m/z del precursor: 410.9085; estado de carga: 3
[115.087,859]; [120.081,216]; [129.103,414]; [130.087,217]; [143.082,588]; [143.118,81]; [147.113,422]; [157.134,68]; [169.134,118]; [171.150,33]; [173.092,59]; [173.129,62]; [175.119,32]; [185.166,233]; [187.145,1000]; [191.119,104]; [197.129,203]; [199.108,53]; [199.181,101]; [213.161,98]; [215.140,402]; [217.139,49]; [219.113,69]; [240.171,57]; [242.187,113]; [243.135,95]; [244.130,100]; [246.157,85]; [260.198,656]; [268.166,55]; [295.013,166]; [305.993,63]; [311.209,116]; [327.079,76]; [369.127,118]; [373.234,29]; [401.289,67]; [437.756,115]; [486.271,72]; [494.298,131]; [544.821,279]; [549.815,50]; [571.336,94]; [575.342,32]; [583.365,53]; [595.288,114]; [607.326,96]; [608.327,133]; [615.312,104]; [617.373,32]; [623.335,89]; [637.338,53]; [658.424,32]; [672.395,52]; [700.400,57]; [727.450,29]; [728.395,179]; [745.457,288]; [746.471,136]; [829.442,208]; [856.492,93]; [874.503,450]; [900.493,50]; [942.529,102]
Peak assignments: 187.145 (internal TL-CO); 115.087 (a2); 260.198 (y2); 143.082 (b2); 874.503 (y7); 147.113 (y1); 129.103 (y1-H2O); 215.140 (internal TL); 745.457 (y6); 544.821 (y9^2+); 130.087 (y1-NH3); 197.129 (internal TL-H2O); 494.298 (y8^2+); 437.756 (y7^2+); 242.187 (y2-H2O); 244.130 (b3); 243.135 (internal LE); 571.336 (y10-H2O^2+); 856.492 (y7-H2O); 486.271 (internal ESLR); 173.092 (internal AT); 658.424 (y5); 727.450 (y6-H2O); 373.234 (y6^2+)
Suggested sequence: AATLESLRELK (near certain)
Chemical formula: C53H95N15O18; Precursor mass error: +4.6 ppm; Intensity explained: 65%; Source protein: Volume-regulated anion channel subunit LRRC8E (LRRC8E, Q6NSJ5); Residues: 525-535; Precursor neutral mass: 1229.704 Da; Order not fixed by the main ion series: L7-E9

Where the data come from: Taxon: Homo sapiens. Digest: trypsin. The fragments were produced by HCD.